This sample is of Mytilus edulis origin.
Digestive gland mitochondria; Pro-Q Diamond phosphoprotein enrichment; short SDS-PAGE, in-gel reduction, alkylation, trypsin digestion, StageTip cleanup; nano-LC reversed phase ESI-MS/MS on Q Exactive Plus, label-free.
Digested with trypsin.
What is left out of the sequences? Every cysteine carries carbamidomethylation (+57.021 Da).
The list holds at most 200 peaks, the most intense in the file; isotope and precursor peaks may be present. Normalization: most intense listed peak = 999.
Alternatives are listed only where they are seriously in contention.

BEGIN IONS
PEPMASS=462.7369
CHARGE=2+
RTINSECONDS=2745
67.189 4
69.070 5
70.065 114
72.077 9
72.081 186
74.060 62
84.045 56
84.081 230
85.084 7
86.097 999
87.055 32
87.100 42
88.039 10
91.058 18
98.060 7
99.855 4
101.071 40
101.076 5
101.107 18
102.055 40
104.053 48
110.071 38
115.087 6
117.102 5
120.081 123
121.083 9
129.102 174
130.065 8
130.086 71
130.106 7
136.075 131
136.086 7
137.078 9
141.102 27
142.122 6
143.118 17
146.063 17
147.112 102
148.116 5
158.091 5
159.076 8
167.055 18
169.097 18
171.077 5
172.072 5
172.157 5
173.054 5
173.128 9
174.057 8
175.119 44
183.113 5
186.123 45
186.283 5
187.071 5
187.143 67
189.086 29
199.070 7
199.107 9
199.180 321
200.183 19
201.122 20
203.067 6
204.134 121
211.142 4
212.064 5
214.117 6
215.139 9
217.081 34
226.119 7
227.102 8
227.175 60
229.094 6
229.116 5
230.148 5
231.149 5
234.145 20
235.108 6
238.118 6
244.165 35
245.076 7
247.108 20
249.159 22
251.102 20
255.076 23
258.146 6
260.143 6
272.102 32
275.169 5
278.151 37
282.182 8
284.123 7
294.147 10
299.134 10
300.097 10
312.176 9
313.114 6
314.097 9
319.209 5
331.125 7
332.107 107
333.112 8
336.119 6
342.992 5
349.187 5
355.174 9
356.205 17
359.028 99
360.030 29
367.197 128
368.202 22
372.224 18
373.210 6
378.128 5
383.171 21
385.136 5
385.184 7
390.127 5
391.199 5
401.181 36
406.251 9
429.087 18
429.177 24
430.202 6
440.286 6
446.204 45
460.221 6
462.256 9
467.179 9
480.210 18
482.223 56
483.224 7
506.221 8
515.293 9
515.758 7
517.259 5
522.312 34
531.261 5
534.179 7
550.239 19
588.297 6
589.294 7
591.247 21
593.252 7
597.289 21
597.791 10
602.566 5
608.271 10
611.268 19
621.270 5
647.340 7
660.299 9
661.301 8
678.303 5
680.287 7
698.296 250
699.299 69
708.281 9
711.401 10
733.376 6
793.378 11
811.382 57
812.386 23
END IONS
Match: LLSEDYGK
Assignment confidence: secure, 99%
PTMs: none
Molecular formula: C41H65N9O15
Monoisotopic mass: 923.4600 Da
Precursor error: -0.8 ppm
Explained intensity: 62%
From protein: Spectrin beta chain (MEDL_33066, A0A8S3SNE2)
Location: 499-506
Protein's organism: Mytilus edulis
Measured neutral mass: 923.459 Da
Order taken from the database: none
Peaks accounted for: 86.10 immonium L/I, 199.18 a_2, 698.30 y_6, 84.08 immonium K-NH3, 129.10 y_1-H2O, 136.08 immonium Y, 367.20 y_3, 204.13 y_2, 332.11 internal-SED, 147.11 y_1, 130.09 y_1-NH3, 699.30 y_6 13C, 227.18 b_2, 811.38 y_7, 482.22 y_4, 84.05 immonium E-H2O, 186.12 y_2-H2O, 87.10 immonium L/I 13C, 102.06 immonium E, 217.08 internal-SE, 189.09 internal-SE-CO, 812.39 y_7 13C, 368.20 y_3 13C, 201.12 internal-LS, 611.27 y_5, 200.18 a_2 13C, 101.11 immonium K, 88.04 immonium D, 314.10 internal-SED-H2O, 137.08 immonium Y 13C, 173.13 internal-LS-CO, 333.11 internal-SED 13C, 130.11 y_1-H2O 13C, 85.08 immonium K-NH3 13C, 680.29 y_6-H2O, 593.25 y_5-H2O, 199.07 internal-SE-H2O, 245.08 internal-ED, 483.22 y_4 13C, 336.12 internal-DYG, 349.19 y_3-H2O, 148.12 y_1 13C, 183.11 internal-LS-H2O